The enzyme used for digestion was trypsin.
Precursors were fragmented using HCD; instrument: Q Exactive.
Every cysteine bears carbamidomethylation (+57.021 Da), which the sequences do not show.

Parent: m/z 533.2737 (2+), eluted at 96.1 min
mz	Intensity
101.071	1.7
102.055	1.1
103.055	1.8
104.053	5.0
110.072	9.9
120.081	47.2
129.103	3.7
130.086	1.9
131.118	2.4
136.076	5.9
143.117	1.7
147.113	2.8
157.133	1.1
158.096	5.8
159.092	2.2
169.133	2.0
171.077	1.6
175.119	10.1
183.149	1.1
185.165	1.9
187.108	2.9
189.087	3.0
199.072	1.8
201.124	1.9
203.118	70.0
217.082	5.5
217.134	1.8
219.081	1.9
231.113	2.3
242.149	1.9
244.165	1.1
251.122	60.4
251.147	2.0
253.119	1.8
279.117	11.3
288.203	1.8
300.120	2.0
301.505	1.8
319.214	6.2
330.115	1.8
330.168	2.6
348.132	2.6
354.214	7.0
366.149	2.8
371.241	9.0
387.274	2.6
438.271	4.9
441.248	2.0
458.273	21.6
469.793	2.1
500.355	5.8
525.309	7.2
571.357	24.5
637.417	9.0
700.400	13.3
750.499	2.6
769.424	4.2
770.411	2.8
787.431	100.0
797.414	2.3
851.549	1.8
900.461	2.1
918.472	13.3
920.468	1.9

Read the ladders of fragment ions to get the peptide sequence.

Precursor (2+) at m/z 533.2737: neutral mass 1064.533 Da.

y series, read from the C-terminus, beginning at water plus a proton (19.018):
y1 175.119: +156.101 = R
y3 371.241: +196.122 = possibly P + V
y4 458.273: +87.032 = S
y5 571.357: +113.084 = L/I
y6 700.400: +129.043 = E
y7 787.431: +87.031 = S
y8 918.472: +131.041 = M
What remains between the final y ion and the whole peptide (MH+)? 147.07 = F

b series | from N-terminus | start H+ (1.007):
b2 279.117: +278.110 = possibly D + Y, or F + M
b3 366.149: +87.032 = S

That gives FMSELS<gap 196.122>R; these steps do not settle the rest. L is written for L/I.

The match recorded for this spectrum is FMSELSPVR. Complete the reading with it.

PV accounts for the 196.122 gap (calc. 196.121).
The whole peptide comes to 1064.532 Da, against 1064.533 measured.

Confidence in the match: 0.99
Identified fragments:
- 175.119: y1
- 371.241: y3
- 458.273: y4
- 571.357: y5
- 700.400: y6
- 787.431: y7
- 918.472: y8
- 279.117: b2
- 366.149: b3
- 354.214: y3-NH3
- 441.248: y4-NH3
- 769.424: y7-H2O
- 770.411: y7-NH3
- 900.461: y8-H2O
- 251.122: a2
- 189.087: int. SE-CO
- 199.072: int. SE-H2O
- 201.124: int. LS
- 217.082: int. SE
- 219.081: int. MS
- 330.168: int. SEL
- 102.055: imm E
- 104.053: imm M
- 120.081: imm F